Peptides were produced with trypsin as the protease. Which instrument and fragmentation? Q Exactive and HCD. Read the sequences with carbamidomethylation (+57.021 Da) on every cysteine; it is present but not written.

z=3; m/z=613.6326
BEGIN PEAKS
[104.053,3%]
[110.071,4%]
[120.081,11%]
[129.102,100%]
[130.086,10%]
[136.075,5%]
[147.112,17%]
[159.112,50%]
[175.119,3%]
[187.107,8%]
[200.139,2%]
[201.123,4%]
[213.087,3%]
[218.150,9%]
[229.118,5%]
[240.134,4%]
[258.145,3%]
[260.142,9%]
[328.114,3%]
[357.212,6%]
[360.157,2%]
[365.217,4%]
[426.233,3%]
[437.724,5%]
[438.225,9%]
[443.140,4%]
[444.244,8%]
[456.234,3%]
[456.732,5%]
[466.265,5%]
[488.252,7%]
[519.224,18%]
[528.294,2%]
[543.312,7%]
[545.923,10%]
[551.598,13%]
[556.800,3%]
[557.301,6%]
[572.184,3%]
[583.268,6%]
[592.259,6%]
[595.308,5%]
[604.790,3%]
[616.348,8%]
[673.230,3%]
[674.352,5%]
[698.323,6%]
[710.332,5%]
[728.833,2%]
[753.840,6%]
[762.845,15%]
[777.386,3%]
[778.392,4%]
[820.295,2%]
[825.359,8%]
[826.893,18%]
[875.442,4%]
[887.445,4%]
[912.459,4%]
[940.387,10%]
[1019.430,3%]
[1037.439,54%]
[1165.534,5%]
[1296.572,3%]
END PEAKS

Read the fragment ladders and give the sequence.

The precursor ion (m/z 613.6326, charge 3+) has a neutral mass of 1837.876 Da.

y series, read from the C-terminus, beginning at water plus a proton (19.018):
y1 147.112: +128.094 = K
y2 218.150: +71.038 = A
y3 365.217: +147.067 = F
y4 466.265: +101.048 = T
y5 595.308: +129.043 = E
y6 710.332: +115.024 = D
y7 825.359: +115.027 = D
y8 940.387: +115.028 = D
y9 1037.439: +97.052 = P
y10 1165.534: +128.095 = K
y11 1296.572: +131.038 = M
Subtract the last y ion from the whole peptide (MH+): 542.31 = residues not identified by this step

The b ladder begins at 1.007 (a proton) and is read from the N-terminus:
b2 187.107: +186.100 = a mass that would fit S + V
b4 444.244: +257.137 = a mass that would fit E + K, or R + T
b5 543.312: +99.068 = V
b6 674.352: +131.040 = M

Partial sequence: [186.100 Da][257.137 Da]VMKPDDDETFAK.

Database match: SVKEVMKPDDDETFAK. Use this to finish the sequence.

186.100 Da is SV, whose residues add up to 186.100.
257.137 Da is KE, whose residues add up to 257.138.
Peptide mass: 1837.877 Da (calculated).

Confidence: 99%
Ions assigned:
104.053: imm. M
120.081: imm. F
129.102: y1-H2O
130.086: y1-NH3
147.112: y1
159.112: a2
187.107: b2
200.139: y2-H2O
201.123: y2-NH3
213.087: int(PD)
218.150: y2
229.118: int(EV)
240.134: int(KE-H2O)
258.145: int(KE)
260.142: int(MK)
328.114: int(PDD)
357.212: int(VKE)
360.157: int(EVM)
365.217: y3
426.233: b4-H2O
443.140: int(PDDD)
444.244: b4
466.265: y4
488.252: int(KEVM)
519.224: y9++
543.312: b5
551.598: y14+++
572.184: int(PDDDE)
583.268: y10++
595.308: y5
673.230: int(PDDDET)
674.352: b6
698.323: y12++
710.332: y6
728.833: b13-H2O++
753.840: y13-H2O++
762.845: y13++
825.359: y7
826.893: y14++
940.387: y8
1019.430: y9-H2O
1037.439: y9
1165.534: y10
1296.572: y11